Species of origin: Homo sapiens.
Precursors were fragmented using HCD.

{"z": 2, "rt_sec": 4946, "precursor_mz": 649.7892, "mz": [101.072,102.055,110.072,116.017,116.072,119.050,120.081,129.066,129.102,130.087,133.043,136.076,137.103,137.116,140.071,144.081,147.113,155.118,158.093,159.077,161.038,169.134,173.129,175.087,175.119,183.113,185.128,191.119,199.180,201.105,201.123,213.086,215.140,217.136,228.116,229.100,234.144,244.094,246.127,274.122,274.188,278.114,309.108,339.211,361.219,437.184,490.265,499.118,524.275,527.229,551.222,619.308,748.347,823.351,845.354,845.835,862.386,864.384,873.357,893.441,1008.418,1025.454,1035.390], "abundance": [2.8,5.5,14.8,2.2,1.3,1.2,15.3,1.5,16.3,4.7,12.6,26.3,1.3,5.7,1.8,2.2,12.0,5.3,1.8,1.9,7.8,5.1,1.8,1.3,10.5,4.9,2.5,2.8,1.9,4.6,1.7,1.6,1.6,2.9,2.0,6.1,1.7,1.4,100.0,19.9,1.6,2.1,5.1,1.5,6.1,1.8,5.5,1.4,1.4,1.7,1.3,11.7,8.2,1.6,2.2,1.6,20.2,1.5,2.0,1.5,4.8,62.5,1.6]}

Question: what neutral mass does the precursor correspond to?
The value is 1297.564 Da, the product of (m/z − 1.00728) and 2.

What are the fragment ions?
175.119 [y1]; 274.188 [y2]; 361.219 [y3]; 490.265 [y4]; 619.308 [y5]; 748.347 [y6]; 862.386 [y7]; 1025.454 [y8]; 274.122 [b2]; 437.184 [b3]; 551.222 [b4]; 158.093 [y1-17]; 845.354 [y7-17]; 1008.418 [y8-17]; 133.043 [a1]; 246.127 [a2]; 244.094 [NQ[Deamidated] internal]; 278.114 [YN internal]; 102.055 [Imm-E]; 136.076 [Imm-Y]

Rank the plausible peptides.
C[Carbamidomethyl]IYNQ[Deamidated]EESVR - 0.99

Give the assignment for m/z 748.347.
The peak at m/z 748.347 is assigned to y6, which represents the last 6 residues (QEESVR), charge 1+.